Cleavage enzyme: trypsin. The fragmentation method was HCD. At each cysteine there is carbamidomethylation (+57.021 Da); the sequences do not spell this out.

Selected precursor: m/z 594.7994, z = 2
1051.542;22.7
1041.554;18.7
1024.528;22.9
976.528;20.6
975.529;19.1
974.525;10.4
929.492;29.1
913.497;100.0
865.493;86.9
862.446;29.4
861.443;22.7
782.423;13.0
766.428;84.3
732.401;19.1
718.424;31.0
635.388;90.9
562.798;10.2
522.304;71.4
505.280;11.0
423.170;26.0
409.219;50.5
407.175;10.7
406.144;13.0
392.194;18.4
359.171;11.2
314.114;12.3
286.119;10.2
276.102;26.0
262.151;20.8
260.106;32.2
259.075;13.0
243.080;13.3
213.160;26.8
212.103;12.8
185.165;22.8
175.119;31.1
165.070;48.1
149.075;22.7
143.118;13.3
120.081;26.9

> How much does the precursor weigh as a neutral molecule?
M = (m/z − 1.00728) × 2 = 1187.584 Da.

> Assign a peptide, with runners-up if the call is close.
M[+15.9949]QFMLLFSR
Confidence: high, 99%

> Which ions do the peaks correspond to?
120.081	F immonium
175.119	y1
212.103	b2-CH4SO
259.075	b2-NH3
262.151	y2
276.102	b2
359.171	b3-CH4SO
392.194	y3-NH3
406.144	b3-NH3
407.175	internal QFM
409.219	y3
423.170	b3
505.280	y4-NH3
522.304	y4
562.798	prec-CH4SO 2+
635.388	y5
766.428	y6
913.497	y7
1024.528	y8-NH3
1041.554	y8

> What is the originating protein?
AP-1 complex subunit sigma-2 (AP1S2, P56377), residues 1 to 9.